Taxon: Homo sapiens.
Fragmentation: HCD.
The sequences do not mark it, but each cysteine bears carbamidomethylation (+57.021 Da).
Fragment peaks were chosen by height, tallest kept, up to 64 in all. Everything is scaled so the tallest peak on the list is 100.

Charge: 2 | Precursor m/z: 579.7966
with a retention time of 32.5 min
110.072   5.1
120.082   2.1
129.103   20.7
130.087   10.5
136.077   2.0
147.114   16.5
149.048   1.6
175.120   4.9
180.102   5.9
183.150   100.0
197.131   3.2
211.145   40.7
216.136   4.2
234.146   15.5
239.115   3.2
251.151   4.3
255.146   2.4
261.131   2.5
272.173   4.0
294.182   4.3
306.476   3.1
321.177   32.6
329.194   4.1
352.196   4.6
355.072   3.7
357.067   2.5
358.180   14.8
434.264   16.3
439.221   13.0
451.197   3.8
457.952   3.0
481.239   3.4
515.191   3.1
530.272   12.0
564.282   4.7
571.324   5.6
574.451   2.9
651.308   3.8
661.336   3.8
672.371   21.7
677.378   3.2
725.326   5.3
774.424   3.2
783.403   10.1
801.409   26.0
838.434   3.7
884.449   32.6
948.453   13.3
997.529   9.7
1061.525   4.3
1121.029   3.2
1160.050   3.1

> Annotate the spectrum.
147.114: y1 +K
234.146: y2 +S
321.177: y3 +S
434.264: y4 +L
571.324: y5 +H
672.371: y6 +T
801.409: y7 +E
948.453: y8 +M[+15.9949]
1061.525: y9 +L
211.145: b2 +PL
358.180: b3 +M[+15.9949]
725.326: b6 +ETH
129.103: y1-H2O
130.087: y1-NH3
216.136: y2-H2O
783.403: y7-H2O
884.449: y8-CH4SO
997.529: y9-CH4SO
294.182: b3-CH4SO
661.336: b6-CH4SO
183.150: a2
239.115: internal-TH
251.151: internal-HL
352.196: internal-THL
481.239: internal-ETHL
515.191: internal-M[+15.9949]ETH
110.072: immonium H

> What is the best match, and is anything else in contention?
PLM[+15.9949]ETHLSSK, probability 0.99